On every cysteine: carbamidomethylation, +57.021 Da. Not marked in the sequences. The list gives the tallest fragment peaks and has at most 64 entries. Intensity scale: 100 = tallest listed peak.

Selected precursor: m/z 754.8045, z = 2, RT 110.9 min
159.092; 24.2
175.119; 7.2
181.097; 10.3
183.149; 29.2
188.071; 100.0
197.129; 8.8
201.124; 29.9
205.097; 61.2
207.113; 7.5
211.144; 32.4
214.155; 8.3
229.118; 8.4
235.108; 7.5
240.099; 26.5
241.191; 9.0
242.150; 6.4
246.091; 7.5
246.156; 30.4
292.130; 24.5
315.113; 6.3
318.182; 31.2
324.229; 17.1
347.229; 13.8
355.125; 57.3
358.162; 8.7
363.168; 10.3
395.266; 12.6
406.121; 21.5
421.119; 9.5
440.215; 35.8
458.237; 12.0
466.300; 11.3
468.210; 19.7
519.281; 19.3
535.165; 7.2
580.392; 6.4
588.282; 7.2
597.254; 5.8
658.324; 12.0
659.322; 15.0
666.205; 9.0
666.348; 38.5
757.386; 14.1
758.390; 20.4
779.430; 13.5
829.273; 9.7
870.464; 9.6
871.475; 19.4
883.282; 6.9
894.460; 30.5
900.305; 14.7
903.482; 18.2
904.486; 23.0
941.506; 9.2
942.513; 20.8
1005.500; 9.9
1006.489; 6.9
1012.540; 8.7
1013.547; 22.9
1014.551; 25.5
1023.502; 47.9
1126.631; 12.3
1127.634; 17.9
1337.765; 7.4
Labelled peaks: y1 205.097 | y2 318.182 | b2 246.091 | b3 406.121 | b5 666.205 | b6 829.273 | b7 900.305 | b7-17 883.282 | imm. W 159.092
Putative peptide: MNCMEYAYQLW
Match probability: 99%
Share of listed intensity explained: 16%; Bond coverage: 7 of 10; Neutral mass: 1507.594 Da; Peptide ends: one end was not made by the enzyme; Residues whose order the peaks leave open: M1-N2, M4-E5, Y8-Q9

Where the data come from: The material is from Bombyx mori. The sample: material: whole animal; time: egg, freshly laid (white); stage: egg. Enzymatic digestion was performed using trypsin. Instrument used: Orbitrap Exploris 480. Fragmentation used: HCD.